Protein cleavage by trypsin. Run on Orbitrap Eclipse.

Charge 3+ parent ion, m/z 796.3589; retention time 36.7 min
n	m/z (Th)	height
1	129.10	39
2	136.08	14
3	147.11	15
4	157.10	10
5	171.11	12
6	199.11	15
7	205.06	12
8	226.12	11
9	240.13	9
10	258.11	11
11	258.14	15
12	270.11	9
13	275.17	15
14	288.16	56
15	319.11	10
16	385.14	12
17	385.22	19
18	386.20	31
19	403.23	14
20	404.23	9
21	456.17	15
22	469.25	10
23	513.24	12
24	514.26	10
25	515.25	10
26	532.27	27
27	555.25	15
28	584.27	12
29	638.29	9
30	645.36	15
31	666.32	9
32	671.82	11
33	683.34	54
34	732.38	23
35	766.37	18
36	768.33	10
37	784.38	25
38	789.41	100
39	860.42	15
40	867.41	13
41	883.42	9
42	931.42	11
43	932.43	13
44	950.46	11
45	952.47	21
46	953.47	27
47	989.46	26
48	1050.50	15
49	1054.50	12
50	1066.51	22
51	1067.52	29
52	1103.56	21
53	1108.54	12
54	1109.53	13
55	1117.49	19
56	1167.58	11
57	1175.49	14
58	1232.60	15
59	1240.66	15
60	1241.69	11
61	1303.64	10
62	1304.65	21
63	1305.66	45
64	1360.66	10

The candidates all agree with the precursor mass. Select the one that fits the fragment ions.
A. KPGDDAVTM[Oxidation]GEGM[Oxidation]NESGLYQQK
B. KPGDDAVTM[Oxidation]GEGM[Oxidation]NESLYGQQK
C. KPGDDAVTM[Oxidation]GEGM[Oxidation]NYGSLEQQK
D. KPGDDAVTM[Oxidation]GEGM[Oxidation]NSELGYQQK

The answer is C. The counts of b and y ions that match are 11 for A, 11 for B, 15 for C and 11 for D.

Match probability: 0.99
Annotated peaks:
| m/z | ion |
|---|---|
| 147.11 | y1 |
| 275.17 | y2 |
| 403.23 | y3 |
| 532.27 | y4 |
| 645.36 | y5 |
| 732.38 | y6 |
| 789.41 | y7 |
| 952.47 | y8 |
| 1066.51 | y9 |
| 513.24 | b5 |
| 584.27 | b6 |
| 683.34 | b7 |
| 784.38 | b8 |
| 931.42 | b9 |
| 1117.49 | b11 |
| 129.10 | y1-H2O |
| 258.14 | y2-NH3 |
| 385.22 | y3-H2O |
| 386.20 | y3-NH3 |
| 514.26 | y4-H2O |
| 515.25 | y4-NH3 |
| 766.37 | b8-H2O |
| 171.11 | int(AV) |
| 205.06 | int(M[Oxidation]G) |
| 258.11 | int(EQ) |
| 270.11 | int(PGD) |
| 319.11 | int(GM[Oxidation]N) |
| 385.14 | int(PGDD) |
| 456.17 | int(PGDDA) |
| 136.08 | imm(Y) |
| 932.43 | b9 iso1 |
| 1067.52 | y9 iso1 |